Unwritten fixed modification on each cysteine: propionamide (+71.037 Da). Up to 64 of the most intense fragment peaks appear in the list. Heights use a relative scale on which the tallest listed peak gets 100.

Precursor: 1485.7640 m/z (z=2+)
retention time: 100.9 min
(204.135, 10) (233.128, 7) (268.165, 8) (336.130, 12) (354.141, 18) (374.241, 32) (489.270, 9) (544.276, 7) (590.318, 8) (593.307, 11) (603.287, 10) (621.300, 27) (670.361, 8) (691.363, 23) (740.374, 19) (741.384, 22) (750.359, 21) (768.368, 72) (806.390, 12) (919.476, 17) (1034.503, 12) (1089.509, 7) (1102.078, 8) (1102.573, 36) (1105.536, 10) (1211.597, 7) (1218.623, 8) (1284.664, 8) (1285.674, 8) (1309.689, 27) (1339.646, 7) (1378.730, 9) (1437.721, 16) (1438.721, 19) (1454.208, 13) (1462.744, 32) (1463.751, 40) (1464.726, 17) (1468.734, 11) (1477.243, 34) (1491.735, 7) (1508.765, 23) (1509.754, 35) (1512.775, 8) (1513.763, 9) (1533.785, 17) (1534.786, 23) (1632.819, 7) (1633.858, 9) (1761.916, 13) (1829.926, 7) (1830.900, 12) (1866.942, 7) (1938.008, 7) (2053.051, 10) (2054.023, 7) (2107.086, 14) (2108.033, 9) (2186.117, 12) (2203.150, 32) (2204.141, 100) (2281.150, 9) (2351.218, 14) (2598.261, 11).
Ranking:
  ESHPGLFPPTFGAVAPFLADLDTTDGLGK (90%)
Chemical formula: C137H204N32O42
Monoisotopic mass: 2969.4811 Da
Cleavages seen: 15 of 28
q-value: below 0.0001
From protein: Nidogen-1 (NID1, P14543)
Precursor neutral mass: 2969.513 Da
Order taken from the database: E1-H3, P4-L6, P8-V14, P16-F17, G26-L27, G28-K29
Fragment annotation:
(204.135, 10) [y2] (233.128, 7) [unknown] (268.165, 8) [PGL internal] (336.130, 12) [b3-H2O] (354.141, 18) [b3] (374.241, 32) [y4] (489.270, 9) [y5] (544.276, 7) [PFLAD internal] (590.318, 8) [y6] (593.307, 11) [a6] (603.287, 10) [b6-H2O] (621.300, 27) [b6] (670.361, 8) [unknown] (691.363, 23) [y7] (740.374, 19) [a7] (741.384, 22) [unknown] (750.359, 21) [b7-H2O] (768.368, 72) [b7] (806.390, 12) [y8] (919.476, 17) [y9] (1034.503, 12) [y10] (1089.509, 7) [unknown] (1102.078, 8) [y22++] (1102.573, 36) [unknown] (1105.536, 10) [y11] (1211.597, 7) [unknown] (1218.623, 8) [y12] (1284.664, 8) [unknown] (1285.674, 8) [unknown] (1309.689, 27) [unknown] (1339.646, 7) [unknown] (1378.730, 9) [unknown] (1437.721, 16) [b14] (1438.721, 19) [b14 isotope] (1454.208, 13) [unknown] (1462.744, 32) [y14] (1463.751, 40) [y14 isotope] (1464.726, 17) [unknown] (1468.734, 11) [unknown] (1477.243, 34) [precursor-NH3++] (1491.735, 7) [unknown] (1508.765, 23) [b15] (1509.754, 35) [unknown] (1512.775, 8) [unknown] (1513.763, 9) [unknown] (1533.785, 17) [y15] (1534.786, 23) [y15 isotope] (1632.819, 7) [unknown] (1633.858, 9) [unknown] (1761.916, 13) [unknown] (1829.926, 7) [unknown] (1830.900, 12) [unknown] (1866.942, 7) [unknown] (1938.008, 7) [unknown] (2053.051, 10) [unknown] (2054.023, 7) [unknown] (2107.086, 14) [unknown] (2108.033, 9) [unknown] (2186.117, 12) [y22-NH3] (2203.150, 32) [y22] (2204.141, 100) [unknown] (2281.150, 9) [unknown] (2351.218, 14) [unknown] (2598.261, 11) [unknown].

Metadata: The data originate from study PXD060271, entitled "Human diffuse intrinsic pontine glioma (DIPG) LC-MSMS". Sample organism: Homo sapiens. The proteins underwent trypsin digestion. Acquisition details: instrument Q Exactive HF, fragmentation HCD.